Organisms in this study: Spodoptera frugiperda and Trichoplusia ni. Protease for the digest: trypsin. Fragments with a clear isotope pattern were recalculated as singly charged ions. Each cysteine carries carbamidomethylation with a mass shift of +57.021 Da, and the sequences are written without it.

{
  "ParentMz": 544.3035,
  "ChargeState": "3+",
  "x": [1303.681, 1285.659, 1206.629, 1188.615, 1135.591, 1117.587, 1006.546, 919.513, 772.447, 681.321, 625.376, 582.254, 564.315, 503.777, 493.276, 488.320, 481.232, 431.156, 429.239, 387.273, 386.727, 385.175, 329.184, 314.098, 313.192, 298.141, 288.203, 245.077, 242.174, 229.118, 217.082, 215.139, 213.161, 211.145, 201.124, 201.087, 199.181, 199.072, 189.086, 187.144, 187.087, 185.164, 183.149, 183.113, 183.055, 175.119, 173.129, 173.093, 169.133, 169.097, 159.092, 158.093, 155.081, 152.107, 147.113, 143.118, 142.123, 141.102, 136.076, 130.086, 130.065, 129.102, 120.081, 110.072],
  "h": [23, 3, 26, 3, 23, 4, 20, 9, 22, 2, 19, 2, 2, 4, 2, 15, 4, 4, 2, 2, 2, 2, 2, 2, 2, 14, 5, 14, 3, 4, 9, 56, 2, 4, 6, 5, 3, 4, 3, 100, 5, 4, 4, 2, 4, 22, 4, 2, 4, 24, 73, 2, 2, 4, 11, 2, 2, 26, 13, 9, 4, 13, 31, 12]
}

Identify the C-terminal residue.
That is arginine (R).

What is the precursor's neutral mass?
1629.889 Da, from (m/z − 1.00728) × 3.

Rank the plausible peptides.
TLLPAESFFHTVLR
Confidence in the match: 0.99

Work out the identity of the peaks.
immonium H 110.072
immonium F 120.081
internal PA-CO 141.102
y1-NH3 158.093
internal PA 169.097
internal AE-CO 173.093
internal TV-CO 173.129
y1 175.119
internal TV-H2O 183.113
internal LP-CO 183.149
internal VL-CO 185.164
a2 187.144
internal ES-CO 189.086
internal ES-H2O 199.072
internal AE 201.087
internal TV 201.124
internal LP 211.145
internal VL 213.161
b2 215.139
internal ES 217.082
y2 288.203
internal PAE 298.141
y5²⁺ 313.192
internal PAES 385.175
y6²⁺ 386.727
y3 387.273
y4 488.320
y8²⁺ 503.777
y5 625.376
y6 772.447
y7 919.513
y8 1006.546
y9-H2O 1117.587
y9 1135.591
y10-H2O 1188.615
y10 1206.629
y11-H2O 1285.659
y11 1303.681

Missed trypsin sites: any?
There are none.

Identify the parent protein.
protein xylosyltransferase (SFRICE_000872, A0A2H1VNZ3, Spodoptera frugiperda), residues 459 to 472; number of other genes with the same peptide: 2.